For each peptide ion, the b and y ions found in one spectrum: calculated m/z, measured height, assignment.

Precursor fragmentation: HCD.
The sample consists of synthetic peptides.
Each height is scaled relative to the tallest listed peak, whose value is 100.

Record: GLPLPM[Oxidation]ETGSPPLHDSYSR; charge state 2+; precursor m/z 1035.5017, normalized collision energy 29
175.1190	4 y1
268.1656	20 b3
512.2463	11 y4
627.2733	7 y5
764.3322	8 y6
796.8541	3 y14^2
845.3805	100 y15^2
901.9225	4 y16^2
950.4489	51 y17^2
974.4690	5 y8
999.4816	4 b10
1071.5217	43 y9
1158.5538	6 y10
1215.5753	12 y11
1316.6229	10 y12
1445.6655	6 y13
1689.7537	19 y15

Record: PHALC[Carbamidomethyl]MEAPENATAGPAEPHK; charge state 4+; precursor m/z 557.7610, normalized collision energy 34
147.1128	23 y1
191.1159	5 y3^2
235.1190	75 b2
284.1717	15 y2
290.1390	27 b5^2
306.1561	27 b3
339.6821	44 y6^2
355.6593	7 b6^2
368.1928	33 y7^2
381.2245	100 y3
403.7114	7 y8^2
419.2401	38 b4
420.1806	31 b7^2
440.2177	37 y13^3
454.2352	4 y9^2
455.6991	6 b8^2
463.8968	3 y14^3
489.7538	3 y10^2
510.2671	13 y4
546.7753	7 y11^2
579.2708	98 b5
581.3042	25 y5
611.2966	12 y12^2
659.8229	81 y13^2
665.3084	4 y19^3
678.3569	49 y6
695.3415	21 y14^2
710.3113	56 b6
735.3784	74 y7
806.4155	45 y8
825.3831	8 y16^2
839.3539	51 b7
907.4632	34 y9
910.3910	26 b8
978.5003	10 y10
1092.5432	15 y11
1221.5858	5 y12

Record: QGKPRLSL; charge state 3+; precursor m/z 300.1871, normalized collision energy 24
132.1019	38 y1
186.0873	2 b2
219.1339	20 y2
284.1717	2 b5^2
293.1896	5 y5^2
340.7137	3 b6^2
357.2371	4 y6^2
384.2298	52 b7^2
385.7478	12 y7^2
411.2350	1 b4
488.3191	12 y4
585.3719	100 y5
713.4669	1 y6

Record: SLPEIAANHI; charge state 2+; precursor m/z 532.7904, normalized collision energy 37
132.1019	4 y1
201.1234	21 b2
269.1608	100 y2
298.1761	2 b3
383.2037	41 y3
384.2060	4 y7^2
427.2187	2 b4
432.7323	39 y8^2
454.2408	35 y4
525.2780	100 y5
638.3621	87 y6
767.4046	51 y7
864.4574	30 y8

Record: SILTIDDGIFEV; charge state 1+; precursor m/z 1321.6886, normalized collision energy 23
815.4146	59 b8
928.4986	100 b9
1075.5670	64 b10
1204.6096	77 b11

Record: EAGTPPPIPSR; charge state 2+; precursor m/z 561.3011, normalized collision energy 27
175.1190	1 y1
201.0870	4 b2
258.1085	3 b3
285.1739	1 y5^2
333.7003	8 y6^2
359.1561	11 b4
359.2037	7 y3
382.2267	100 y7^2
432.7505	2 y8^2
456.2089	1 b5
472.2878	1 y4
553.2617	1 b6
569.3406	7 y5
666.3933	17 y6
763.4461	72 y7
864.4938	1 y8
921.5153	4 y9

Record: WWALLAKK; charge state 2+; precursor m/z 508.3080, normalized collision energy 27
147.1128	9 y1
275.2078	6 y2
346.2449	9 y3
373.1659	25 b2
415.2683	2 y7^2
444.2030	7 b3
459.3289	9 y4
557.2871	2 b4
572.4130	15 y5
643.4501	100 y6
670.3712	1 b5
741.4083	2 b6
829.5294	32 y7

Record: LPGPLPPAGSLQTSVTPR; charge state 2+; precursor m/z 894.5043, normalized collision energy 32
175.1190	1 y1
211.1441	6 b2
268.1656	4 b3
272.1717	3 y2
365.2183	25 b4
373.2194	2 y3
472.2878	1 y4
478.3024	15 b5
559.3198	2 y5
575.3552	2 b6
607.3304	8 y12^2
655.8568	100 y13^2
660.3675	2 y6
712.3988	1 y14^2
743.4450	1 b8
760.9252	1 y15^2
788.4261	2 y7
789.4359	4 y16^2
800.4665	1 b9
837.9623	19 y17^2
887.4985	1 b10
901.5101	2 y8
988.5422	2 y9
1045.5636	7 y10
1116.6007	4 y11
1213.6536	23 y12
1310.7063	83 y13
1415.7893	1 b15
1423.7904	3 y14
1516.8369	1 b16
1520.8431	2 y15
1577.8646	11 y16

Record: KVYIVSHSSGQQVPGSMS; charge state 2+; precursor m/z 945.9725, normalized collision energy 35
228.1707	4 b2
237.0903	6 y2
324.1224	4 y3
381.1439	3 y4
391.2340	3 b3
478.1966	100 y5
504.3181	4 b4
529.7851	1 b10^2
577.2650	7 y6
593.8144	7 b11^2
603.3865	5 b5
657.8437	11 b12^2
690.4185	3 b6
707.3779	2 b13^2
827.4774	9 b7
1001.5414	3 b9
1058.5629	5 b10
1186.6215	12 b11
1314.6801	14 b12
1413.7485	9 b13

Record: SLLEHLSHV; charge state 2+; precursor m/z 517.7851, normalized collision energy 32
118.0863	13 y1
201.1234	100 b2
255.1452	39 y2
296.6637	35 y5^2
314.2074	22 b3
342.1772	56 y3
361.1850	14 y6^2
417.7271	71 y7^2
443.2500	5 b4
455.2613	40 y4
459.2456	21 b8^2
474.2691	23 y8^2
580.3090	31 b5
592.3202	70 y5
693.3930	15 b6
721.3628	61 y6
780.4250	21 b7
834.4468	80 y7
917.4839	5 b8
947.5309	1 y8

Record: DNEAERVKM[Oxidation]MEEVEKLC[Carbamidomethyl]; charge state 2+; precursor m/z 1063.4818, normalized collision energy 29
179.0485	8 y1
292.1326	7 y2
359.1198	3 b3
420.2275	26 y3
549.2701	15 y4
648.3385	4 y5
739.8162	8 b12^2
784.3857	4 y12^2
789.3503	10 b13^2
814.3690	11 b7
853.8716	18 b14^2
917.9191	59 b15^2
942.4639	65 b8
974.4612	100 b16^2
1005.9683	16 y16^2
1349.5824	4 b11
1478.6250	5 b12
1577.6934	10 b13
1706.7360	7 b14

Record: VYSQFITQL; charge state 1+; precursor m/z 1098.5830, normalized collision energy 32
260.1605	18 y2
263.1390	76 b2
350.1711	19 b3
361.2082	29 y3
474.2922	5 y4
478.2296	44 b4
625.2980	100 b5
738.3821	16 b6
839.4298	8 b7
967.4883	4 b8